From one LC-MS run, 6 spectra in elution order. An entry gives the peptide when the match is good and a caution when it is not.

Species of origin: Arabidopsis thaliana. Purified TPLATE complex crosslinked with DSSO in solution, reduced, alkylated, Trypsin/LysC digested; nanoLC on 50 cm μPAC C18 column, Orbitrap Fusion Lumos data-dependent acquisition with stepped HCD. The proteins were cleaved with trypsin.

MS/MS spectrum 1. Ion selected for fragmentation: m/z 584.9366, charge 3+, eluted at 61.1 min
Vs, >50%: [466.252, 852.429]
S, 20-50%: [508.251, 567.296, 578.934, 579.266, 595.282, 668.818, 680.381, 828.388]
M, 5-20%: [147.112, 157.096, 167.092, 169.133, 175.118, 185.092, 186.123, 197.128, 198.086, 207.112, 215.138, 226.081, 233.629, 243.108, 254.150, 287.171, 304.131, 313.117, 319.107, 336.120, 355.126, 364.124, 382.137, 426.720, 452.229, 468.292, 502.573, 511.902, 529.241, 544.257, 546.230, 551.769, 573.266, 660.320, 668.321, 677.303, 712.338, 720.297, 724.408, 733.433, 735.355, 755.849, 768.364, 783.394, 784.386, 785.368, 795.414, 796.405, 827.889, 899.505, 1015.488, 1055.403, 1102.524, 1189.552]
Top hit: QNSSFSSYGDLTPH[Carbamidomethyl]R
Confidence in the match: moderate
Observed mass: 1751.788 Da
Peaks accounted for:
y(1)+	175.118
y(3)+	466.252
y(3)++	233.629
y(4)+	567.296
y(5)+	680.381
y(6)+	795.414
y(7)+	852.429
y(7)++	426.720
y(8)+	1015.488
y(8)++	508.251
y(9)+	1102.524
y(9)++	551.769
y(10)+	1189.552
y(10)++	595.282
y(11)++	668.818
y(12)++	712.338
y(13)++	755.849
b(2)+	243.108
b(2)-NH3+	226.081
b(3)-NH3+	313.117
b(5)-H2O+	546.230
b(7)-H2O+	720.297
b(10)-H2O+	1055.403
p-H2O+++	578.934
p-NH3+++	579.266
int LT-H2O	197.128
int LT	215.138
int YGD	336.120

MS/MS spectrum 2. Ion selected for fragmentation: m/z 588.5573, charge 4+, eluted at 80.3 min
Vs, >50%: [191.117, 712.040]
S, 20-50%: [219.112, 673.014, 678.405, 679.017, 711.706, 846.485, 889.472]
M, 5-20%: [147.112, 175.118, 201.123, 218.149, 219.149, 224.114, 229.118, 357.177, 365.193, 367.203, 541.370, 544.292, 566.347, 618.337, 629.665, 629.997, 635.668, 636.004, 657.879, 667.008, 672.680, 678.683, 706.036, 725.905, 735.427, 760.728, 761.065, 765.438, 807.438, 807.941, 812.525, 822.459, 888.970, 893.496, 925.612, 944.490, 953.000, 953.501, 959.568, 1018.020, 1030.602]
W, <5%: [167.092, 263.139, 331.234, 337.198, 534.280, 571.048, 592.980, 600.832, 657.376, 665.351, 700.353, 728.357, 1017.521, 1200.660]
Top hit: AFVEQYYHILH[Carbamidomethyl]QSPGLVHR
Confidence in the match: moderate
Observed mass: 2350.200 Da
Peaks accounted for:
y(1)+	175.118
y(6)+	678.405
y(7)+	765.438
y(8)+	893.496
y(9)++	544.292
y(10)+	1200.660
y(10)++	600.832
y(11)++	657.376
y(12)++	725.905
y(13)++	807.438
y(14)++	888.970
y(14)+++	592.980
y(15)++	953.000
y(15)+++	635.668
y(16)++	1017.521
y(16)+++	678.683
y(17)+++	711.706
y(18)+++	760.728
b(2)+	219.112
y(15)-NH3++	944.490
a(2)+	191.117
int VEQ	357.177
y(15)+++ 13C	636.004
y(11)++ 13C	657.879
y(16)+++ 13C	679.017
y(17)+++ 13C	712.040
y(18)+++ 13C	761.065
y(13)++ 13C	807.941
y(14)++ 13C	889.472
y(15)++ 13C	953.501
y(16)++ 13C	1018.020

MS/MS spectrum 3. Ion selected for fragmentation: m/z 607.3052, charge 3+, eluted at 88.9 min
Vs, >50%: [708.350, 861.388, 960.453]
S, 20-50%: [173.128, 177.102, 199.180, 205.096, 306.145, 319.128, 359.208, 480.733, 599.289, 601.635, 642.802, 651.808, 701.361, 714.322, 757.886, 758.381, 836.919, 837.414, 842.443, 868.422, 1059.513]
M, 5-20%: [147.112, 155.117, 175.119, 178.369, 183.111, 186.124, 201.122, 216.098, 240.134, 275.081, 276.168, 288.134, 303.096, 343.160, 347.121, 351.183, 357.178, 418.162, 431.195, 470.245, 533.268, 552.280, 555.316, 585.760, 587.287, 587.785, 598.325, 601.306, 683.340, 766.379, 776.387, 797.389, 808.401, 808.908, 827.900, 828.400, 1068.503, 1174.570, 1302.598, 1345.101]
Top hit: FGTVLENVVFDEH[Carbamidomethyl]TR
Confidence in the match: strong
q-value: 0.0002
Observed mass: 1818.894 Da
Stretches of unproven order: none
Peaks accounted for:
y(1)+	175.119
y(2)+	276.168
y(3)+	470.245
y(4)+	599.289
y(5)+	714.322
y(6)+	861.388
y(6)++	431.195
y(7)+	960.453
y(7)++	480.733
y(8)+	1059.513
y(9)++	587.287
y(10)+	1302.598
y(10)++	651.808
y(11)++	708.350
y(12)++	757.886
y(13)++	808.401
y(14)++	836.919
b(2)+	205.096
b(3)+	306.145
y(10)-H2O++	642.802
y(14)-H2O++	827.900
y(14)-NH3++	828.400
b(3)-H2O+	288.134
b(8)-H2O+	842.443
a(2)+	177.102
p-H2O+++	601.306
p-NH3+++	601.635
int TV-CO	173.128
int TV	201.122
int ENV	343.160
int LEN	357.178
y(9)++ 13C	587.785
y(12)++ 13C	758.381
y(13)++ 13C	808.908
y(14)++ 13C	837.414

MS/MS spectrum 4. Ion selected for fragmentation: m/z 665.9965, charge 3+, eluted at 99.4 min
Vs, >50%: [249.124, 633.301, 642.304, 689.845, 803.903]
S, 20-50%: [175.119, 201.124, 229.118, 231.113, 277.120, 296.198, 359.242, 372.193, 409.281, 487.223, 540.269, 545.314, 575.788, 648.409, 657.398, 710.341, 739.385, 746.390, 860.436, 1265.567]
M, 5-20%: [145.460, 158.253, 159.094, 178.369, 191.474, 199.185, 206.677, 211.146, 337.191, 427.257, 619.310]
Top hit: EFLDLIDAAD[Dehydrated]ATGHADIAR
Confidence in the match: weak
Alternative assignments: EFLDLIDAADAT[Dehydrated]GHADIAR - very weak
Observed mass: 1994.968 Da
Peaks accounted for, assuming the first:
y(1)+	175.119
y(3)+	359.242
y(5)+	545.314
y(7)+	739.385
y(11)++	540.269
y(12)++	575.788
y(13)+	1265.567
y(13)++	633.301
y(14)++	689.845
y(15)++	746.390
y(16)++	803.903
y(17)++	860.436
b(2)+	277.120
b(3)-H2O+	372.193
b(4)-H2O+	487.223
a(2)+	249.124
int LD-CO	201.124
int LD	229.118

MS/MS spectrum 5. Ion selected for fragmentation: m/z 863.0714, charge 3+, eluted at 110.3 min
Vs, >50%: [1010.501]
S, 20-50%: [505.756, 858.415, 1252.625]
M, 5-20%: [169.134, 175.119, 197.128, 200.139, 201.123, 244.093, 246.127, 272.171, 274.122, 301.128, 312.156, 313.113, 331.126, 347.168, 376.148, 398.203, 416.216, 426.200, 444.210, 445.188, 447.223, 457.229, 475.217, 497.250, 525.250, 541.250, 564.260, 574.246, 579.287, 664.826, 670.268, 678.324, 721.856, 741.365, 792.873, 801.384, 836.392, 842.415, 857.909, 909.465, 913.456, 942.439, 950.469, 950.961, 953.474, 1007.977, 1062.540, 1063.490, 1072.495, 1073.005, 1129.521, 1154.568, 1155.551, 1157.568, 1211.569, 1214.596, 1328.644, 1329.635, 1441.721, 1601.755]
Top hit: GADSLENWLC[Carbamidomethyl]INGFPATSIH[Carbamidomethyl]GDR
Confidence in the match: moderate
Observed mass: 2586.192 Da
Peaks accounted for:
y(1)+	175.119
y(3)+	347.168
y(4)+	541.250
y(6)+	741.365
y(7)+	842.415
y(8)+	913.456
y(8)++	457.229
y(9)+	1010.501
y(9)++	505.756
y(10)+	1157.568
y(10)++	579.287
y(11)+	1214.596
y(12)+	1328.644
y(12)++	664.826
y(13)+	1441.721
y(14)+	1601.755
y(14)++	801.384
y(16)++	950.961
y(17)++	1007.977
y(18)++	1072.495
b(3)+	244.093
b(4)+	331.126
b(5)+	444.210
y(9)-NH3++	497.250
y(14)-NH3++	792.873
y(16)-NH3++	942.439
y(18)-H2O++	1063.490
b(4)-H2O+	313.113
b(5)-H2O+	426.200
b(7)-NH3+	670.268
a(5)+	416.216
int SL	201.123
int LC[Carbamidomethyl]-CO	246.127
int LC[Carbamidomethyl]	274.122
int NW	301.128
int C[Carbamidomethyl]ING	445.188
int NWLC[Carbamidomethyl]	574.246
y(18)++ 13C	1073.005

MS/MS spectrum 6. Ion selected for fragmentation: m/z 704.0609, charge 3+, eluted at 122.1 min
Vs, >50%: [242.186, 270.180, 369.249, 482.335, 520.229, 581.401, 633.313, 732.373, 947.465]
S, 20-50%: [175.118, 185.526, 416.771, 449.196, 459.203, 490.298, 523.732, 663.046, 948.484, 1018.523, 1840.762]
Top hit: [Carbamidomethyl]-VIVLVPTAELASQVLANC[Carbamidomethyl]R
Confidence in the match: moderate
Observed mass: 2109.161 Da
Peaks accounted for:
y(1)+	175.118
y(3)+	449.196
y(4)+	520.229
y(5)+	633.313
y(6)+	732.373
y(8)+	947.465
y(9)+	1018.523
b(2)+	270.180
b(3)+	369.249
b(4)+	482.335
b(5)+	581.401
a(2)+	242.186
int LANC[Carbamidomethyl]	459.203